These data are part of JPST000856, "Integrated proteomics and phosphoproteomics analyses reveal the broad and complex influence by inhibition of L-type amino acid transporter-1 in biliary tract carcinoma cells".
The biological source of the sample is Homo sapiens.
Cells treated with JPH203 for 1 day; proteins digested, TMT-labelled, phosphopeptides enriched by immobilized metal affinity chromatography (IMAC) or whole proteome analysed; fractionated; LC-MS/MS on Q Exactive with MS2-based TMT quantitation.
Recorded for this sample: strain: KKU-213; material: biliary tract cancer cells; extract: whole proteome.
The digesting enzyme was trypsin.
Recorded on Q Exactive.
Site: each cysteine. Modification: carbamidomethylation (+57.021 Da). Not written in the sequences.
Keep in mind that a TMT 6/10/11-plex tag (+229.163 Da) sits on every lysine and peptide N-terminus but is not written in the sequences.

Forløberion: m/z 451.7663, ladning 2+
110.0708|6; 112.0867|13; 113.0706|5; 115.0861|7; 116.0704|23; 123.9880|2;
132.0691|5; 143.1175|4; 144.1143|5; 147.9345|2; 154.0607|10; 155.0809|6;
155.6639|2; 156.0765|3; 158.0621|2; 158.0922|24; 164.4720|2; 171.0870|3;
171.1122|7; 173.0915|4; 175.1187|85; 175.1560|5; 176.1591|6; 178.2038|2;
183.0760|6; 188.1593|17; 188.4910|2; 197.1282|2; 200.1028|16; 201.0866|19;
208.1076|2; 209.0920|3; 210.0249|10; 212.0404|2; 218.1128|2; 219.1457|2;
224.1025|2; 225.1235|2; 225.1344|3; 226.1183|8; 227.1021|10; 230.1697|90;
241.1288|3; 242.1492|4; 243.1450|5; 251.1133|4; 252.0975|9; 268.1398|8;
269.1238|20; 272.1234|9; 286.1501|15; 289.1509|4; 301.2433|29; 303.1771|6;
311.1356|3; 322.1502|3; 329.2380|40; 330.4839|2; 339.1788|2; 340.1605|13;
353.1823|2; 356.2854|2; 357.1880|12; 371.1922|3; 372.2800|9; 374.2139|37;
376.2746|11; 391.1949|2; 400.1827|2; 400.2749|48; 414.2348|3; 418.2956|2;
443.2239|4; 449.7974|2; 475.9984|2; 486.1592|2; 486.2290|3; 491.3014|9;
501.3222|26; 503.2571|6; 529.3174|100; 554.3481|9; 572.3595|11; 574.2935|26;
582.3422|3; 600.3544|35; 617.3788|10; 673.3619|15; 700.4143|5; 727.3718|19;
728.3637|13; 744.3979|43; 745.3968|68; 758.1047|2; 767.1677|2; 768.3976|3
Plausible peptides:
1) GLQ(deam)AGAR (0.90)
PTMs: deamidation on Q3
Monoisotopic mass: 901.5184 Da
Precursor mass error: -0.4 ppm
Intensity explained: 47%
Bonds covered: 4 of 6
Observed mass: 901.518 Da
Order taken from the database: G1-L2, G5-A6
Identified fragments: 175.12 y1, 303.18 y3, 374.21 y4, 503.26 y5, 400.27 b2, 529.32 b3, 600.35 b4, 158.09 y1-NH3, 286.15 y3-NH3, 357.19 y4-NH3, 486.23 y5-NH3, 582.34 b4-H2O, 372.28 a2, 501.32 a3, 572.36 a4, 200.10 internal AGA, 371.19 internal LQ(deam)AG, 112.09 immonium R-NH3, 230.17 intact tag